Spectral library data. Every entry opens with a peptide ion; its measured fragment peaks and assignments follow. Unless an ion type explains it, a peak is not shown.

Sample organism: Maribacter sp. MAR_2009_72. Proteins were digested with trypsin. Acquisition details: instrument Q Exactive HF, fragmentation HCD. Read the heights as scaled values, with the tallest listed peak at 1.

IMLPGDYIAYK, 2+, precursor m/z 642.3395
  Mz 104.053 Int 0.09 <M immonium>
  Mz 129.102 Int 0.44 <y1-18>
  Mz 130.086 Int 0.17 <y1-17>
  Mz 136.076 Int 0.37 <Y immonium>
  Mz 147.113 Int 0.22 <y1>
  Mz 155.081 Int 0.11 <internal PG>
  Mz 157.133 Int 0.08 <internal IA-28>
  Mz 183.149 Int 0.06 <internal LP-28>
  Mz 185.128 Int 0.05 <internal IA>
  Mz 211.144 Int 0.06 <internal LP>
  Mz 217.137 Int 1.00 <a2>
  Mz 245.132 Int 0.96 <b2>
  Mz 270.108 Int 0.11 <internal PGD>
  Mz 310.175 Int 0.06 <y2>
  Mz 348.191 Int 0.06 <internal YIA>
  Mz 358.211 Int 0.07 <b3>
  Mz 381.213 Int 0.10 <y3>
  Mz 433.171 Int 0.15 <internal PGDY>
  Mz 463.734 Int 0.41 <y8^2+>
  Mz 520.273 Int 0.07 <y9^2+>
  Mz 546.253 Int 0.12 <internal PGDYI>
  Mz 617.291 Int 0.12 <internal PGDYIA>
  Mz 657.361 Int 0.07 <y5>
  Mz 772.386 Int 0.06 <y6>
  Mz 829.402 Int 0.16 <y7>
  Mz 926.461 Int 0.67 <y8>
  Mz 1039.543 Int 0.19 <y9>
Match confidence: high

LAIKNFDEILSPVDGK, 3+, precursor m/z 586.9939
  Mz 129.102 Int 0.71 <y1-18>
  Mz 130.086 Int 0.21 <y1-17>
  Mz 147.113 Int 0.47 <y1>
  Mz 157.134 Int 0.35 <a2>
  Mz 185.128 Int 0.25 <b2>
  Mz 204.134 Int 0.30 <y2>
  Mz 258.145 Int 0.21 <y5^2+>
  Mz 312.155 Int 0.21 <internal PVD>
  Mz 319.162 Int 0.36 <y3>
  Mz 399.188 Int 0.15 <internal SPVD>
  Mz 515.283 Int 1.00 <y5>
  Mz 584.306 Int 0.14 <y6-18>
  Mz 602.314 Int 0.90 <y6>
  Mz 687.415 Int 0.12 <b6>
  Mz 715.400 Int 0.71 <y7>
  Mz 802.452 Int 0.16 <b7>
  Mz 931.487 Int 0.57 <b8>
  Mz 1044.568 Int 0.20 <b9>
Match confidence: high

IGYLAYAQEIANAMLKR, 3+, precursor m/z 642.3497
  Mz 136.076 Int 1.00 <Y immonium>
  Mz 143.118 Int 0.07 <a2>
  Mz 157.134 Int 0.06 <internal LA-28>
  Mz 171.113 Int 0.13 <b2>
  Mz 175.119 Int 0.19 <y1>
  Mz 185.129 Int 0.06 <internal LA>
  Mz 200.103 Int 0.07 <internal AQ>
  Mz 207.113 Int 0.15 <internal AY-28>
  Mz 221.092 Int 0.07 <internal GY>
  Mz 235.108 Int 0.15 <internal AY>
  Mz 249.160 Int 0.15 <internal YL-28>
  Mz 277.155 Int 0.09 <internal YL>
  Mz 329.146 Int 0.07 <internal AQE>
  Mz 334.177 Int 0.37 <b3>
  Mz 348.192 Int 0.08 <internal YLA>
  Mz 405.213 Int 0.14 <internal GYLA>
  Mz 547.344 Int 0.08 <y4>
  Mz 578.814 Int 0.10 <y10-17^2+>
  Mz 618.379 Int 0.09 <y5>
  Mz 622.844 Int 0.16 <y11^2+>
  Mz 704.376 Int 0.17 <y12^2+>
  Mz 732.420 Int 0.22 <y6>
  Mz 739.893 Int 0.21 <y13^2+>
  Mz 796.436 Int 0.11 <y14^2+>
  Mz 803.456 Int 0.49 <y7>
  Mz 906.474 Int 0.10 <y16^2+>
  Mz 916.540 Int 0.33 <y8>
  Mz 1045.583 Int 0.33 <y9>
  Mz 1173.641 Int 0.20 <y10>
  Mz 1244.678 Int 0.21 <y11>
  Mz 1407.747 Int 0.09 <y12>
Match confidence: high